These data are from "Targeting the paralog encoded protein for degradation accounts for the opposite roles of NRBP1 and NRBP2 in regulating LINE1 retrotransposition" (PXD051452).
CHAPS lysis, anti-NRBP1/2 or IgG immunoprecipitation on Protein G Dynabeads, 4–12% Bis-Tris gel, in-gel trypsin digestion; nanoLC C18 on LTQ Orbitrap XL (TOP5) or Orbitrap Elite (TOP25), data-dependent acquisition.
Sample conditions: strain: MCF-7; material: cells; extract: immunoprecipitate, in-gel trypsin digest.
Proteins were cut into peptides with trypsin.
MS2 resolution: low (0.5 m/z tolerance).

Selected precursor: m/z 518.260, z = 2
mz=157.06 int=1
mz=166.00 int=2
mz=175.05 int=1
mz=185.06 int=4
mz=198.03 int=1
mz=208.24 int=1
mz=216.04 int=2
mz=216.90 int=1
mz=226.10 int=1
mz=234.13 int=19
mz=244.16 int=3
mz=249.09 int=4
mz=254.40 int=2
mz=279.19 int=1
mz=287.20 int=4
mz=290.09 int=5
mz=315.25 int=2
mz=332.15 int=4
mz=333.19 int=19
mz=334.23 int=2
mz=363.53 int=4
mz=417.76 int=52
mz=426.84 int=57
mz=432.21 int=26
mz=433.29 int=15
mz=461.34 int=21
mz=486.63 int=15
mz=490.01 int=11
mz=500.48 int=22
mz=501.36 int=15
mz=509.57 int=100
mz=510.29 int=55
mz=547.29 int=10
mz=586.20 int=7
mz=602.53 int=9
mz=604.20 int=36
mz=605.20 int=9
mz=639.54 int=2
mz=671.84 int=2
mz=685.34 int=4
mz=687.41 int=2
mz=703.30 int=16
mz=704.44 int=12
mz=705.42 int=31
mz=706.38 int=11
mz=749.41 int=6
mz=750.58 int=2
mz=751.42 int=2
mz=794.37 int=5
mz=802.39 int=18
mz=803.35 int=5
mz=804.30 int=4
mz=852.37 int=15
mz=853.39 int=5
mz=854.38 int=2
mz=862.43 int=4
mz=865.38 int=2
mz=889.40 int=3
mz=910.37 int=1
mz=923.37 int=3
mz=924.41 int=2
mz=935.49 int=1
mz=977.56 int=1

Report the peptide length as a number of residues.
Residues: 11.

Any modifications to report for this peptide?
Yes, it carries oxidation on M5.

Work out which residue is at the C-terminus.
Lysine, written K.

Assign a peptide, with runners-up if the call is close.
{"GGGDM[Oxidation]AVVVSK": "99%"}

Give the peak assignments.
mz,ion
216.04,y2-18
234.13,y2
287.20,b4
333.19,y3
432.21,y4
461.34,y9(2+)
490.01,y10(2+)
509.57,precursor-18(2+)
586.20,b7-18
602.53,y6
604.20,b7
605.20,b7 M+1
685.34,b8-18
703.30,b8
749.41,y7
750.58,y7 M+1
802.39,b9
803.35,b9 M+1
889.40,b10

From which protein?
Tudor and KH domain-containing protein (TDRKH, Q9Y2W6), residues 257 to 267.

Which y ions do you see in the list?
y2, y3, y4, y6, y7, y9 and y10.

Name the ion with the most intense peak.
It is precursor-18(2+) at m/z 509.57: the whole peptide after loss of water.

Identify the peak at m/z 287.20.
The m/z 287.20 peak is b4, meaning the first 4 residues (GGGD), charge 1+.